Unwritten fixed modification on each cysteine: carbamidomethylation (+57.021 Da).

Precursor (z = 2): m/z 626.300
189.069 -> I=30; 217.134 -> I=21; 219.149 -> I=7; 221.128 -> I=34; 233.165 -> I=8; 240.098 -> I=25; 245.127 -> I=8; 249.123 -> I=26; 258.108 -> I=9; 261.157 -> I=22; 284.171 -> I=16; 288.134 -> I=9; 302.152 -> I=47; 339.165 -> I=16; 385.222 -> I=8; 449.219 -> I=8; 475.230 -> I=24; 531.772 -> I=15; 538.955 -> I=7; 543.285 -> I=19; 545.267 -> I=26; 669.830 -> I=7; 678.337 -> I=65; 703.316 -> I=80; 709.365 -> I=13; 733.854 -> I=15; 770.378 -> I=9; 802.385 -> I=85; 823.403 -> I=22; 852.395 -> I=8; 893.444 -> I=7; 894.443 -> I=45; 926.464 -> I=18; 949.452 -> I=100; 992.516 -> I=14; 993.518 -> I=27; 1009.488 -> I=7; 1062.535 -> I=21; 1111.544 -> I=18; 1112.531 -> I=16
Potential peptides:
* (+42.01)-M(+15.99)IFVCSATHK (0.99)
PTMs: acetylation on the N-terminus and oxidation on M1 | Elemental formula: C54H86N14O16S2 | Matched intensity: 38% | Bond coverage: 7 of 9 | Taxon: Homo sapiens | Neutral mass: 1250.585 Da | Residues whose order the peaks leave open: S6-A7, H9-K10
Assigned peaks: [(284.171, "y2"), (385.222, "y3"), (475.230, "y8++"), (531.772, "y9++"), (543.285, "y5"), (703.316, "y6"), (802.385, "y7"), (949.452, "y8"), (1062.535, "y9")]

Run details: Organism: Homo sapiens. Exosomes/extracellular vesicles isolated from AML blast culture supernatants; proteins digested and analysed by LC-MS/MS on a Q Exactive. Recorded for this sample: material: exosomes (extracellular vesicles) from AML blasts; clinical group: acute myeloid leukemia; method: LC-MS/MS, Q Exactive. Fragmentation was done with HCD.